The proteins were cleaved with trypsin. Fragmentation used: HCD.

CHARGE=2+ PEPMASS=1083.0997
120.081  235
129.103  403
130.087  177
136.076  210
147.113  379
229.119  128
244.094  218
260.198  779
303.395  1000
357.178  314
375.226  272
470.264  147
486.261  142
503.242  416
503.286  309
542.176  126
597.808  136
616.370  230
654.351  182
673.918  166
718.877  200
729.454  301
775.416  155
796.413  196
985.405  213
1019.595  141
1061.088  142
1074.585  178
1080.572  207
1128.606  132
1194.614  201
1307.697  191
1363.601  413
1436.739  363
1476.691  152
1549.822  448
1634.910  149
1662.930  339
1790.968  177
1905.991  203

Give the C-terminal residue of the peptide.
Lysine, K.

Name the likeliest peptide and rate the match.
TMNRPPVNGLNLELLQDLK [very high]

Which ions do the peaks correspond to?
147.113 is y1 +K, 260.198 is y2 +L, 375.226 is y3 +D, 503.286 is y4 +Q, 616.370 is y5 +L, 729.454 is y6 +L, 503.242 is b4, 796.413 is b7 +PPV, 1080.572 is b10 +NGL, 1194.614 is b11 +N, 597.808 is b11^2, 1307.697 is b12 +L, 654.351 is b12^2, 1436.739 is b13 +E, 718.877 is b13^2, 1549.822 is b14 +L, 775.416 is b14^2, 1790.968 is b16 +LQ, 1905.991 is b17 +D, 129.103 is y1-H2O, 130.087 is y1-NH3, 486.261 is y4-NH3, 1074.585 is precursor-NH3^2, 229.119 is internal-DL, 244.094 is internal-QD, 357.178 is internal-NLE, 470.264 is internal-LNLE

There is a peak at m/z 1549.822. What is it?
The peak at m/z 1549.822 is assigned to b14, which represents the first 14 residues (TMNRPPVNGLNLEL), charge 1+.